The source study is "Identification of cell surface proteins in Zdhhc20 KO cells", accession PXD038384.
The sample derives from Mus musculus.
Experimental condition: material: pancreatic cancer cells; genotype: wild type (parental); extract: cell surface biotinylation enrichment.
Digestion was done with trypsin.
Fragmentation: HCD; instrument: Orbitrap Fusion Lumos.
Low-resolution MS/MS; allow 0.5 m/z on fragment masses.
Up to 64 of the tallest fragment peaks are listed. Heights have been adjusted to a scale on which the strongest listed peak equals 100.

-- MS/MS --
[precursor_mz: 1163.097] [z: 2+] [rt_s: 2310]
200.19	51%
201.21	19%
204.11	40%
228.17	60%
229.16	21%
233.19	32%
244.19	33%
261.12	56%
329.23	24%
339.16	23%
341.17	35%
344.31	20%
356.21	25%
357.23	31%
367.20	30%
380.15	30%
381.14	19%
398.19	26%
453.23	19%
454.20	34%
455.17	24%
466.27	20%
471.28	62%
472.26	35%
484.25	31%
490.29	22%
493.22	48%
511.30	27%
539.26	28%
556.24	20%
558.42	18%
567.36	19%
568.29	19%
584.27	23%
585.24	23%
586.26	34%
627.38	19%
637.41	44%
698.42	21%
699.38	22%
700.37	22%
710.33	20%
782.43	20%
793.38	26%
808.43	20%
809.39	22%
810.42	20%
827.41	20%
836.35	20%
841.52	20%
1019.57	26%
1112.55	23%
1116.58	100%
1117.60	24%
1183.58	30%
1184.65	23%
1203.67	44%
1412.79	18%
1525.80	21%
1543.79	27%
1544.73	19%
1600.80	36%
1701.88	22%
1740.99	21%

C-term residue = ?
Residue: lysine (K).

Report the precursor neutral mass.
2324.179 Da, i.e. (m/z − 1.00728) × 2.

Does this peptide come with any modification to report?
Negative.

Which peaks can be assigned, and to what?
* 490.29 = y4
* 637.41 = y5
* 793.38 = y7
* 1019.57 = y9
* 1116.58 = y10
* 1203.67 = y11
* 1543.79 = y15
* 1600.80 = y16
* 1701.88 = y17
* 261.12 = b2
* 511.30 = b4
* 782.43 = b7
* 1525.80 = y15-H2O
* 493.22 = b4-H2O
* 233.19 = a2
* 1117.60 = y10 13C
* 1544.73 = y15 13C

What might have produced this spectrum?
IFYSITGPGADSPPEGVFTIEK, probable

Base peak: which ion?
At m/z 1116.58: y10, corresponding to the last 10 residues (PPEGVFTIEK), charge 1+.